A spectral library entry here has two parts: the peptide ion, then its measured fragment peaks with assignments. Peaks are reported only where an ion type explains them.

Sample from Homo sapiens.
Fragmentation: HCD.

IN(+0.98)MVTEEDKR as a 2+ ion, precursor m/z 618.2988
175.118 <366> (y1+); 219.079 <45> (N(+0.98)M-CO internal);
229.118 <237> (b2+); 247.074 <149> (N(+0.98)M internal);
303.213 <750> (y2+); 332.163 <82> (a3+);
342.148 <55> (b3-H2O+); 346.141 <222> (N(+0.98)MV internal);
360.158 <118> (b3+); 389.188 <54> (y6++);
418.240 <50> (y3+); 431.231 <124> (a4+);
438.725 <145> (y7++); 459.224 <54> (b4+);
504.243 <346> (y8++); 547.283 <91> (y4+);
552.754 <51> (y9-H2O++); 561.757 <700> (y9++);
609.295 <119> (p-H2O++); 676.322 <176> (y5+);
777.371 <1000> (y6+); 876.438 <752> (y7+);
933.383 <132> (b8+); 1007.477 <168> (y8+);
1122.506 <439> (y9+)
Chance of being right: 0.99